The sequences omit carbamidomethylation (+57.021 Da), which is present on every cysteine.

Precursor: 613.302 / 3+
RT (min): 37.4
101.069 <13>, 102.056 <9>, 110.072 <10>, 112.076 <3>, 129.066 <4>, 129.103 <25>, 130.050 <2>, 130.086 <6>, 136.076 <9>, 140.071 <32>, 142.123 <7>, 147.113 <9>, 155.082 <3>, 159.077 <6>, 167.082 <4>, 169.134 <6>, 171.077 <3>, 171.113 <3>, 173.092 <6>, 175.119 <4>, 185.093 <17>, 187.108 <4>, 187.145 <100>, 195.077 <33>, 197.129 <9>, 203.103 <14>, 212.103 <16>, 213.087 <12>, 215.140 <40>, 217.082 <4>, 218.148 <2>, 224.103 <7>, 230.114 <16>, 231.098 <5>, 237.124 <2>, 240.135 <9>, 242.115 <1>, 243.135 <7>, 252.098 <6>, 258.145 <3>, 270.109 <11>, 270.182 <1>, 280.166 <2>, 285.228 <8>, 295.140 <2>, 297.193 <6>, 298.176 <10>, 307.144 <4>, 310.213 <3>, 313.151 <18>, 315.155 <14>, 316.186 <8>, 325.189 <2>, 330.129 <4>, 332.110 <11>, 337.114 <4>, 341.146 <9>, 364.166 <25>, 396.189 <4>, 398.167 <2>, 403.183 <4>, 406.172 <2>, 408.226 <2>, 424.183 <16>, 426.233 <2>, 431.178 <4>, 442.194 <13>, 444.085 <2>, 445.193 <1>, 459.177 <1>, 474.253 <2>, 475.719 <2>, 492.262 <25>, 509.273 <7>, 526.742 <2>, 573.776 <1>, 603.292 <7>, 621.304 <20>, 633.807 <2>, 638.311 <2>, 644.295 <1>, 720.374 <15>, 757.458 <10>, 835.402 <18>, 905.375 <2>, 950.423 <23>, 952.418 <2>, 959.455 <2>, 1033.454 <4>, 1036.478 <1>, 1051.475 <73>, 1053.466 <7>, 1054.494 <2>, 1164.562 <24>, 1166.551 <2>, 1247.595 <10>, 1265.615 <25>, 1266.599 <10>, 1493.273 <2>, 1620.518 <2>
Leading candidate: ETGATITLTDDVEKGCK, probability 99%
Modifications: only the fixed ones
Intensity explained: 47%
Backbone bonds with an ion: 12 of 16
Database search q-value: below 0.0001
Measured neutral mass: 1836.884 Da
Peak labels:
  147.113 y1
  307.144 y2
  364.166 y3
  492.262 y4
  621.304 y5
  720.374 y6
  835.402 y7
  950.423 y8
  475.719 y8 2+
  1051.475 y9
  1164.562 y10
  1265.615 y11
  231.098 b2
  129.103 y1-H2O
  130.086 y1-NH3
  474.253 y4-H2O
  603.292 y5-H2O
  573.776 y10-H2O 2+
  1247.595 y11-H2O
  213.087 b2-H2O
  270.109 b3-H2O
  341.146 b4-H2O
  442.194 b5-H2O
  102.056 a1
  203.103 a2
  212.103 TGA-H2O internal
  230.114 TGA internal
  298.176 TIT-H2O internal
  316.186 TIT internal
  330.129 DDV internal
  332.110 TDD internal
  431.178 TDDV internal
  445.193 LTDD internal
  459.177 DDVE internal

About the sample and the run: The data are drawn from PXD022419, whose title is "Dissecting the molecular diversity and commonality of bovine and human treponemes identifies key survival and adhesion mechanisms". The proteins underwent trypsin digestion. The instrument was Q Exactive.